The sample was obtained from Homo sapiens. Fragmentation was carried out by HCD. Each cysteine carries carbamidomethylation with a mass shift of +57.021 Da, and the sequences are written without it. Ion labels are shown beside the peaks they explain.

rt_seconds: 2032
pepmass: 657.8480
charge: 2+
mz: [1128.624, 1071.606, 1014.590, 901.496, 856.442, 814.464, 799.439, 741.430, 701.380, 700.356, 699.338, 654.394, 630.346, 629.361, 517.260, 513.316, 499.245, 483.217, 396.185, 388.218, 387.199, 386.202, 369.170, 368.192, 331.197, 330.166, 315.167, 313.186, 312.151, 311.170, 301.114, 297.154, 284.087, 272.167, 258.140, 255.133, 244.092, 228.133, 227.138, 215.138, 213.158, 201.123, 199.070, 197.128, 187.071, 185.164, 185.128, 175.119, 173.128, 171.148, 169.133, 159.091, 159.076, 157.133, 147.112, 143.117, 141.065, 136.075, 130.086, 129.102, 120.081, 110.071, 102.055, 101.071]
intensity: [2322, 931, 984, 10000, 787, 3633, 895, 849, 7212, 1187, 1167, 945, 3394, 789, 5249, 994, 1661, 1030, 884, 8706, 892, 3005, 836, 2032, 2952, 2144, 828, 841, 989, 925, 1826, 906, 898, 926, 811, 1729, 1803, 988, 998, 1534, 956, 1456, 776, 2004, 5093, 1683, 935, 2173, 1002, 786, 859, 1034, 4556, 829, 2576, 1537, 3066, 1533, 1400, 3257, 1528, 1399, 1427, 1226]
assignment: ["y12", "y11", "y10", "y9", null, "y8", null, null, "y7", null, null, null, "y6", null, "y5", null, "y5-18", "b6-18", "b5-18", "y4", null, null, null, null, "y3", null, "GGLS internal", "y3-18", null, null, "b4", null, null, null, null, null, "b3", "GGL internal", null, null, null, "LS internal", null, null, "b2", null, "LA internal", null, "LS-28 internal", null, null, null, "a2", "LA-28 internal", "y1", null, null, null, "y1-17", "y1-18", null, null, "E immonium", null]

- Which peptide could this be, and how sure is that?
  GEGGLSLAIEGPSK, probability 99%